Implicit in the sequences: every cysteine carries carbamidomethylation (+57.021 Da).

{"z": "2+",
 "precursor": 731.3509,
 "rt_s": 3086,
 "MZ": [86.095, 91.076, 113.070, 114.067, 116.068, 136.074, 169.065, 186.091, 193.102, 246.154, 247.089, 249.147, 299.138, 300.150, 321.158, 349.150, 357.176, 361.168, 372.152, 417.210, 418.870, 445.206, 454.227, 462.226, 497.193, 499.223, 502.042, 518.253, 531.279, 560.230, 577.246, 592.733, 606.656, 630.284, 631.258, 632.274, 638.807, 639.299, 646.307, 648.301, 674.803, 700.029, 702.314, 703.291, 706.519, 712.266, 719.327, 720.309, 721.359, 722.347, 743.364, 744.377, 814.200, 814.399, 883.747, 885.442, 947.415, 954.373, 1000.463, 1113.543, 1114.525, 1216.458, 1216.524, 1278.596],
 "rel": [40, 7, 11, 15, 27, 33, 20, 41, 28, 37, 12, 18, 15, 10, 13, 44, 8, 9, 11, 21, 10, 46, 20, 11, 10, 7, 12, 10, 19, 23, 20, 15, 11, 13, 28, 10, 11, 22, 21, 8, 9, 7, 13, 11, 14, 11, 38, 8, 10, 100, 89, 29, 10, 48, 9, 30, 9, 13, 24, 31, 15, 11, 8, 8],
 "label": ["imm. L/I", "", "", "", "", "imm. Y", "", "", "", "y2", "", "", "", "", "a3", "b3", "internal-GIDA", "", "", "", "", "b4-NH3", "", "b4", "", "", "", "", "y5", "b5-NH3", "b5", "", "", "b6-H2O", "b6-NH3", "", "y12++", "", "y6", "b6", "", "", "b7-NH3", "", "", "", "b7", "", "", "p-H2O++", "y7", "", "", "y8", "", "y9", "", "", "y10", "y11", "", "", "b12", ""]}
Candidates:
1) QGYLDAAPDGIDAR - 0.99
Formula: C62H96N18O23
Share of listed intensity explained: 58%
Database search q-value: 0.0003
Order taken from the database: Q1-G2, G10-D12, A13-R14

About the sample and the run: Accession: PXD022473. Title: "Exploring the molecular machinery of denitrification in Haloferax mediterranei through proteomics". The sample was sourced from Haloferax mediterranei ATCC 33500. Recorded for this sample: strain: R-4 (ATCC 33500); material: membrane fraction (detergent micelles); genotype: wild type; treatment: anaerobic with 50 mM nitrate (denitrifying); time: 6 days anaerobic incubation; medium: 20% salt water with 0.5% yeast extract; extract: Triton X-100 solubilised membrane proteins; method: reversed-phase peptide LC, positive ESI QTOF, Auto MS/MS. Protein cleavage by trypsin. Method used for fragmentation: CID.